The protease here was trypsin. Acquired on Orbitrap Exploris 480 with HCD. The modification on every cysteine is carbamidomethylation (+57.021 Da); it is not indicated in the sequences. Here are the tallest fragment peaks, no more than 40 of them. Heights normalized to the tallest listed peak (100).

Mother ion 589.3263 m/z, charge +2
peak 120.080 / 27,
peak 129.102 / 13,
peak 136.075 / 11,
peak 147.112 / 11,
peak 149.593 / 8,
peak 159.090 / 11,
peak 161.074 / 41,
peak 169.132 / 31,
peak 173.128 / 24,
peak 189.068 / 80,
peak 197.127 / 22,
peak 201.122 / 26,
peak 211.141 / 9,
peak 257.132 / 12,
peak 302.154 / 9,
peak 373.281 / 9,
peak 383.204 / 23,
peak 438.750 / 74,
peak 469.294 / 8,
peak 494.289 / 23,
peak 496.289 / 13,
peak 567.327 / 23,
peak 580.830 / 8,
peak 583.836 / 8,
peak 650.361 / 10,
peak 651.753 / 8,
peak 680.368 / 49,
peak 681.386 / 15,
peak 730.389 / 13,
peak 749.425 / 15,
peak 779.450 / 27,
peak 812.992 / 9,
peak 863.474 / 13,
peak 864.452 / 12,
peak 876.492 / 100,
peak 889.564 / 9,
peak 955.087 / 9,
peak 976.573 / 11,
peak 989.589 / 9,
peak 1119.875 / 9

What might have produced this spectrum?
GMLPVWLAYK
Estimated probability: 99%

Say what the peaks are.
* 876.492 = y7
* 189.068 = b2
* 438.750 = y7++
* 680.368 = y5
* 161.074 = a2
* 169.132 = internal PV-CO
* 779.450 = y6
* 494.289 = y4
* 383.204 = internal PVW
* 567.327 = internal PVWLA
* 197.127 = internal PV
* 496.289 = internal LPVW
* 129.102 = y1-H2O
* 730.389 = internal PVWLAY
* 136.075 = Y immonium
* 159.090 = W immonium
* 147.112 = y1
* 302.154 = b3
* 211.141 = internal LP
* 989.589 = y8

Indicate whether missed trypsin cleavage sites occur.
None.